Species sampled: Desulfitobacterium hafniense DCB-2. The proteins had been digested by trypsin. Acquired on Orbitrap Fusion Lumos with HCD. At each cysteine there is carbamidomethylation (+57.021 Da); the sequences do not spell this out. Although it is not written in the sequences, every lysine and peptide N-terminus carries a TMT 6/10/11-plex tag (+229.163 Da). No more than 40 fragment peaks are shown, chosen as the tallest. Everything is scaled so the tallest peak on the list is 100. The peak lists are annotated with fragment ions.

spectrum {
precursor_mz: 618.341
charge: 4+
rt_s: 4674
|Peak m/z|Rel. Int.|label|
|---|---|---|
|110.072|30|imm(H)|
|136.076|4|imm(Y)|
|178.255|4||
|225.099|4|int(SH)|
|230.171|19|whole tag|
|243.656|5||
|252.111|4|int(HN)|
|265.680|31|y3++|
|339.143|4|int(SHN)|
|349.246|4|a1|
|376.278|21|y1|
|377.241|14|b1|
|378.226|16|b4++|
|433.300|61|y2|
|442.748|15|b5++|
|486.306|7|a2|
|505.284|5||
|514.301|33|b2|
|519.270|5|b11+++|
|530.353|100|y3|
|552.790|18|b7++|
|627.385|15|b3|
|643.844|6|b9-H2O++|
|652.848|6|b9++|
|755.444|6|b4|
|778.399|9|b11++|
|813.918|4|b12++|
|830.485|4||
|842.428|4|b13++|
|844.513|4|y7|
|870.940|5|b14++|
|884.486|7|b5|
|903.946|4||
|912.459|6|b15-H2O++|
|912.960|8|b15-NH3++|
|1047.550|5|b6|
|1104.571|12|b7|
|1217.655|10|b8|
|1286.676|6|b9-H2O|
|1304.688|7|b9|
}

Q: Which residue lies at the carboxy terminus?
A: K, that is, lysine.

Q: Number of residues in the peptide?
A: A total of 19 residues.

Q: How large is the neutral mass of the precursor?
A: 2469.335 Da, obtained as 4 × (m/z − 1.00728).

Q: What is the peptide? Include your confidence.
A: FHLQEYGISHNAGGTVPGK
Probability correct: 99%
Also possible: n/a

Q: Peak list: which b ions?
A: b1, b2, b3, b4, b5, b6, b7, b8, b9, b11, b12, b13 and b14.